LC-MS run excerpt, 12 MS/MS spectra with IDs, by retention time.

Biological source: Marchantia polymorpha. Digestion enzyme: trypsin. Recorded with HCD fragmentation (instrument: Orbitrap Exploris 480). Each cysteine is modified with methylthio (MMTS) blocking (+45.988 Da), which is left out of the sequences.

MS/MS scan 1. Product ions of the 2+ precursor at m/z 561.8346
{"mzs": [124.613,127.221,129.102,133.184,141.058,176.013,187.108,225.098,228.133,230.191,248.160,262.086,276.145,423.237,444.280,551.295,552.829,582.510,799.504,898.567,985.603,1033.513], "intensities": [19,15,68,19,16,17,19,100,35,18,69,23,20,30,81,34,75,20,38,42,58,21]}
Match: HSVVQKPVTK
Conf.: almost certain
PTMs: none
Molecular formula: C50H87N15O14
Monoisotopic mass: 1121.6557 Da
Residues the ladder does not order: P7-V8, T9-K10
Peaks accounted for:
248.160  y(2)
444.280  y(4)
799.504  y(7)
898.567  y(8)
985.603  y(9)
225.098  b(2)
423.237  b(4)
551.295  b(5)
276.145  b(5)^2
129.102  y(1)-H2O
552.829  prec-H2O^2
187.108  int SV
228.133  int VQ

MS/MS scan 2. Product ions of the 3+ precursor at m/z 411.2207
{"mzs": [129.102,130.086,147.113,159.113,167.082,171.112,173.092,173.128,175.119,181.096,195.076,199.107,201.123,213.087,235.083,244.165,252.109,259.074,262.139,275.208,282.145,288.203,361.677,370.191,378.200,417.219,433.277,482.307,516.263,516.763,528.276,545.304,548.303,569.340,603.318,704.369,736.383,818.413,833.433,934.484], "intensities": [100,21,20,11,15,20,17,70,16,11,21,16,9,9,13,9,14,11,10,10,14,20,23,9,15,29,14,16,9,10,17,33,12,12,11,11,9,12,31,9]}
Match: VPTTPSTDSAKK
Conf.: almost certain
PTMs: none
Molecular formula: C52H90N14O20
Monoisotopic mass: 1230.6456 Da
Residues the ladder does not order: P2-T3, S6-T7, S9-A10
Peaks accounted for:
147.113  y(1)
275.208  y(2)
433.277  y(4)
548.303  y(5)
736.383  y(7)
833.433  y(8)
417.219  y(8)^2
934.484  y(9)
378.200  y(11)^3
129.102  y(1)-H2O
130.086  y(1)-NH3

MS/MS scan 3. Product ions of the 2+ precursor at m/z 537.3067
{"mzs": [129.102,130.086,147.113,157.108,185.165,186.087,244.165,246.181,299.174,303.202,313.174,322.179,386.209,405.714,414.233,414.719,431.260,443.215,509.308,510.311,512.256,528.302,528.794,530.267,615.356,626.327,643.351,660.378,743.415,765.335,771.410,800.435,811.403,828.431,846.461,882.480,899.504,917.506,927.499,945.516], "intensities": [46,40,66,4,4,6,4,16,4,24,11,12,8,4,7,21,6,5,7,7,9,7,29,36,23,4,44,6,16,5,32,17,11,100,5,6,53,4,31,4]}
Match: RASAGSLQGVK
Conf.: almost certain
PTMs: none
Molecular formula: C44H80N16O15
Monoisotopic mass: 1072.5989 Da
Residues the ladder does not order: S3-S6
Peaks accounted for:
147.113  y(1)
246.181  y(2)
303.202  y(3)
431.260  y(4)
846.461  y(9)
917.506  y(10)
530.267  b(6)
643.351  b(7)
322.179  b(7)^2
771.410  b(8)
828.431  b(9)
414.719  b(9)^2
927.499  b(10)
129.102  y(1)-H2O
130.086  y(1)-NH3
414.233  y(4)-NH3
512.256  b(6)-H2O
626.327  b(7)-NH3
313.174  b(7)-H2O^2
811.403  b(9)-NH3
405.714  b(9)-H2O^2
615.356  a(7)
743.415  a(8)
800.435  a(9)
899.504  a(10)
528.302  prec-H2O^2
528.794  prec-NH3^2
186.087  int QG

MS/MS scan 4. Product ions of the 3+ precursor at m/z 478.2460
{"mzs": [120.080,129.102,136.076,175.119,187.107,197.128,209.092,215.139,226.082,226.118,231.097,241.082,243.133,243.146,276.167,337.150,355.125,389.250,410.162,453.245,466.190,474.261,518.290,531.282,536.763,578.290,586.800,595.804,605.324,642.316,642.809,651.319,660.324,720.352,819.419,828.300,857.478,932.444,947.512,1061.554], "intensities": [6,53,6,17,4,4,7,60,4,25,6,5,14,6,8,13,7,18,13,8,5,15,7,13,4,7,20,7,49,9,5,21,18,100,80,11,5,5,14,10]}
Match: LEENKVDSELTR
Conf.: almost certain
PTMs: none
Molecular formula: C59H101N17O24
Monoisotopic mass: 1431.7205 Da
Residues the ladder does not order: none
Peaks accounted for:
175.119  y(1)
276.167  y(2)
389.250  y(3)
518.290  y(4)
605.324  y(5)
720.352  y(6)
819.419  y(7)
947.512  y(8)
474.261  y(8)^2
1061.554  y(9)
531.282  y(9)^2
595.804  y(10)^2
660.324  y(11)^2
243.133  b(2)
586.800  y(10)-H2O^2
651.319  y(11)-H2O^2
215.139  a(2)
243.146  int NK

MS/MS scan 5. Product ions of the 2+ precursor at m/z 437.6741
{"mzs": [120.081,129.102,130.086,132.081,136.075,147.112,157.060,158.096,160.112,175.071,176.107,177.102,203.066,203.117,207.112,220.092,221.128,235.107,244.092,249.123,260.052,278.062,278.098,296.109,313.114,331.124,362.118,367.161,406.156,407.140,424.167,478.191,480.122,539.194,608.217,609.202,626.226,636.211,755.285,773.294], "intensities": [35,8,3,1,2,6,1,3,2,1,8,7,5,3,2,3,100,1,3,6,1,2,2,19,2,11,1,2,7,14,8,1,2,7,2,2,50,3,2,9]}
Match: TFSDQCK
Conf.: almost certain
PTMs: only the fixed ones
Molecular formula: C35H55N9O13S2
Monoisotopic mass: 873.3361 Da
Residues the ladder does not order: none
Peaks accounted for:
147.112  y(1)
296.109  y(2)
424.167  y(3)
539.194  y(4)
626.226  y(5)
773.294  y(6)
249.123  b(2)
129.102  y(1)-H2O
130.086  y(1)-NH3
278.098  y(2)-H2O
406.156  y(3)-H2O
407.140  y(3)-NH3
608.217  y(5)-H2O
609.202  y(5)-NH3
755.285  y(6)-H2O
221.128  a(2)
175.071  int SD-CO
203.066  int SD
207.112  int FS-CO
235.107  int FS
244.092  int DQ
278.062  int QC
313.114  int SDQ-H2O
331.124  int SDQ
478.191  int FSDQ
480.122  int SDQC
120.081  immonium F

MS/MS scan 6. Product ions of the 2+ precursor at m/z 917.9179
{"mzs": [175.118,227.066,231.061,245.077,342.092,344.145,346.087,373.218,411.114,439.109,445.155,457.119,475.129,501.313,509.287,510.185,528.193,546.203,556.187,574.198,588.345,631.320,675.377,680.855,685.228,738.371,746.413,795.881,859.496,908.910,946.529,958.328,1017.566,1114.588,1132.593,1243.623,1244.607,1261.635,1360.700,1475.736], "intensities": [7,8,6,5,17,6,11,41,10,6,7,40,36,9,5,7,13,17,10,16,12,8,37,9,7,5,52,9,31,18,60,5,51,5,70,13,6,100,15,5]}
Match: EDDDVEDASLASSKPTR
Conf.: almost certain
PTMs: none
Molecular formula: C73H119N21O34
Monoisotopic mass: 1833.8228 Da
Residues the ladder does not order: E1-D2, P15-T16
Peaks accounted for:
175.118  y(1)
373.218  y(3)
501.313  y(4)
588.345  y(5)
675.377  y(6)
746.413  y(7)
859.496  y(8)
946.529  y(9)
1017.566  y(10)
509.287  y(10)^2
1132.593  y(11)
1261.635  y(12)
631.320  y(12)^2
1360.700  y(13)
680.855  y(13)^2
1475.736  y(14)
738.371  y(14)^2
795.881  y(15)^2
245.077  b(2)
475.129  b(4)
574.198  b(5)
1114.588  y(11)-H2O
1243.623  y(12)-H2O
1244.607  y(12)-NH3
227.066  b(2)-H2O
342.092  b(3)-H2O
457.119  b(4)-H2O
556.187  b(5)-H2O
685.228  b(6)-H2O
958.328  b(9)-H2O
546.203  a(5)
908.910  prec-H2O^2
231.061  int DD
344.145  int DVE
346.087  int DDD
445.155  int DDDV

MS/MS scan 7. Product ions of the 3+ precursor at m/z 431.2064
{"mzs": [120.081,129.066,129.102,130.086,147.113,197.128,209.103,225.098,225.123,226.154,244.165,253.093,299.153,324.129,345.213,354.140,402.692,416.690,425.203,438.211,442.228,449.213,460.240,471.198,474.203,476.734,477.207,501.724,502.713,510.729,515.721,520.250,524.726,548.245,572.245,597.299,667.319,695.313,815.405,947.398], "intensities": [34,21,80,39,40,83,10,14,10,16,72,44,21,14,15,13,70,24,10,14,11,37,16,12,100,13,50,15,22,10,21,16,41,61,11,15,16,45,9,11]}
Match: [-17.0265]-QIDHAFHDTPK
Conf.: almost certain
PTMs: cyclisation to pyroglutamate on the N-terminus
Molecular formula: C58H82N16O18
Monoisotopic mass: 1290.5993 Da
Residues the ladder does not order: Q1-I2
Peaks accounted for:
147.113  y(1)
244.165  y(2)
345.213  y(3)
460.240  y(4)
597.299  y(5)
299.153  y(5)^2
815.405  y(7)
476.734  y(8)^2
225.123  b(2)
477.207  b(4)
548.245  b(5)
695.313  b(6)
416.690  b(7)^2
947.398  b(8)
474.203  b(8)^2
524.726  b(9)^2
129.102  y(1)-H2O
130.086  y(1)-NH3
226.154  y(2)-H2O
442.228  y(4)-H2O
515.721  b(9)-H2O^2
197.128  a(2)
449.213  a(4)
520.250  a(5)
667.319  a(6)
425.203  prec-H2O^3
209.103  int HA
225.098  int DH-CO
253.093  int DH
324.129  int DHA
354.140  int HDT
471.198  int DHAF
120.081  immonium F

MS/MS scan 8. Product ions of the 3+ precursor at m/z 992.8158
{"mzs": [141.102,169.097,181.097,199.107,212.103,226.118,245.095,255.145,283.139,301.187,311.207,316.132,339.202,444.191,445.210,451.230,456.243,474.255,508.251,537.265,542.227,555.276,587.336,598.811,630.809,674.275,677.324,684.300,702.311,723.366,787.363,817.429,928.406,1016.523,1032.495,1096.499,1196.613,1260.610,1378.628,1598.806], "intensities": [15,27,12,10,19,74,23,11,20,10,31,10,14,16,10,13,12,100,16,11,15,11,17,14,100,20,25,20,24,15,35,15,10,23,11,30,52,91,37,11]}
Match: EGAPTVM[+15.9949]PEPAPGGAPAGIPM[+15.9949]AQTEIPTEK
Conf.: highly likely
PTMs: oxidation on M7 and oxidation on M21
Molecular formula: C128H206N32O45S2
Monoisotopic mass: 2975.4256 Da
Residues the ladder does not order: E1-V6, P8-E9, P10-A11, P12-A15, P16-I19, P20-M21, A22-Q23, T24-E25, P27-K30
Peaks accounted for:
474.255  y(4)
587.336  y(5)
817.429  y(7)
1016.523  y(9)
1260.610  y(11)
630.809  y(11)^2
1598.806  y(15)
555.276  b(6)
702.311  b(7)
928.406  b(9)
1096.499  b(11)
1378.628  b(15)
456.243  y(4)-H2O
1196.613  y(11)-CH4SO
598.811  y(11)-CH4SO^2
537.265  b(6)-H2O
684.300  b(7)-H2O
1032.495  b(11)-CH4SO
141.102  int AP-CO
169.097  int AP
181.097  int PT-H2O
199.107  int PT
212.103  int PGG
226.118  int GAP
245.095  int M[+15.9949]P
283.139  int APGG
316.132  int PM[+15.9949]A
339.202  int PAGI
444.191  int PM[+15.9949]AQ
445.210  int PTVM[+15.9949]
451.230  int PAPGGA
674.275  int PM[+15.9949]AQTE

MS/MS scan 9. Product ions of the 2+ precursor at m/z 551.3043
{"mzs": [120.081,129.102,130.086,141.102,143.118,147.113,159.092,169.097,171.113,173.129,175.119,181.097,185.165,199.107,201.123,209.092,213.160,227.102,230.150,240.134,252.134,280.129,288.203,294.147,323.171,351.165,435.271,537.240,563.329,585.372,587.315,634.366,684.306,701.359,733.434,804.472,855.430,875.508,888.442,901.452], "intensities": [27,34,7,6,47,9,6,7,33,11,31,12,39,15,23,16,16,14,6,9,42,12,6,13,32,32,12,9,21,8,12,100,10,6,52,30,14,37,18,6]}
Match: EPAAVAQFLR
Conf.: almost certain
PTMs: none
Molecular formula: C50H80N14O14
Monoisotopic mass: 1100.5978 Da
Residues the ladder does not order: E1-P2
Peaks accounted for:
175.119  y(1)
288.203  y(2)
435.271  y(3)
563.329  y(4)
634.366  y(5)
733.434  y(6)
804.472  y(7)
875.508  y(8)
227.102  b(2)
209.092  b(2)-H2O
280.129  b(3)-H2O
351.165  b(4)-H2O
199.107  a(2)
141.102  int PA-CO
143.118  int AV-CO
169.097  int PA
171.113  int AV
240.134  int PAA
120.081  immonium F

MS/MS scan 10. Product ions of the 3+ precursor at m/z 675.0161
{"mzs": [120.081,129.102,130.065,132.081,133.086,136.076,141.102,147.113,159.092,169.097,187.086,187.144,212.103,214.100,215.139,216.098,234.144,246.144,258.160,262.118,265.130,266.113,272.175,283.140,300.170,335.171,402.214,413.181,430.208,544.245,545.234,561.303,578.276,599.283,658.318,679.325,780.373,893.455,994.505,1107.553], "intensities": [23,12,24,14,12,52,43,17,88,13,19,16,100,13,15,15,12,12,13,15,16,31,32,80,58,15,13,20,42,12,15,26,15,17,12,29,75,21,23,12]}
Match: LWITPGPTYTITTDQTSK
Conf.: highly likely
PTMs: none
Molecular formula: C92H143N21O30
Monoisotopic mass: 2022.0310 Da
Residues the ladder does not order: L1-W2, I3-Y9, D14-T16
Peaks accounted for:
147.113  y(1)
234.144  y(2)
578.276  y(5)
679.325  y(6)
780.373  y(7)
893.455  y(8)
994.505  y(9)
300.170  b(2)
129.102  y(1)-H2O
272.175  a(2)
136.076  immonium Y

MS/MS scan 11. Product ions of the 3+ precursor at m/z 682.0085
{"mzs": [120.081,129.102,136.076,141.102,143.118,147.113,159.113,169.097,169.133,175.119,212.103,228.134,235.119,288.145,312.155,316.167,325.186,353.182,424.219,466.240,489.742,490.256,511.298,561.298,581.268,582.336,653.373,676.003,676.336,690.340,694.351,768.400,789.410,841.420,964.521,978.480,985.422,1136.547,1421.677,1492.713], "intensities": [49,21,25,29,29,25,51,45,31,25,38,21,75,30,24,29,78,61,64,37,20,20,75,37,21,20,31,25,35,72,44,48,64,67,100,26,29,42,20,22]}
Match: HPAFVAGEVGTHFIDQYR
Conf.: highly likely
PTMs: none
Molecular formula: C94H134N26O26
Monoisotopic mass: 2042.9963 Da
Residues the ladder does not order: H1-P2, A3-V5, G7-V9, G10-T11, Q16-Y17
Peaks accounted for:
175.119  y(1)
466.240  y(3)
581.268  y(4)
694.351  y(5)
841.420  y(6)
978.480  y(7)
489.742  y(7)^2
1136.547  y(9)
1421.677  y(12)
1492.713  y(13)
235.119  b(2)
288.145  b(3)-H2O
676.003  prec-H2O^3
676.336  prec-NH3^3
228.134  int VAG
316.167  int PAF
120.081  immonium F
136.076  immonium Y

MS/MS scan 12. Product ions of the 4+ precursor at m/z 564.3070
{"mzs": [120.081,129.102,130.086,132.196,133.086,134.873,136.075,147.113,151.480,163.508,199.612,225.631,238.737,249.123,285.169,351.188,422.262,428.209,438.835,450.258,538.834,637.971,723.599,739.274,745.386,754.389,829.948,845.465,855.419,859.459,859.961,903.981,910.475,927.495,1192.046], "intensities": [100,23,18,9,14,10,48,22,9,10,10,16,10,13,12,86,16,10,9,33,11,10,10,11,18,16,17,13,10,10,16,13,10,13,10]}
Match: RGHVFEEIQRPGTPLYNIK
Conf.: highly likely
PTMs: none
Molecular formula: C102H160N30O28
Monoisotopic mass: 2253.2018 Da
Residues the ladder does not order: R1-H3, F5-E7, I8-T13, P14-L15, Y16-I18
Peaks accounted for:
147.113  y(1)
351.188  b(3)
450.258  b(4)
225.631  b(4)^2
855.419  b(7)
428.209  b(7)^2
754.389  b(13)^2
859.459  b(15)^2
129.102  y(1)-H2O
130.086  y(1)-NH3
745.386  b(13)-H2O^2
422.262  a(4)
285.169  int QR
120.081  immonium F
136.075  immonium Y
859.961  b(15)^2+i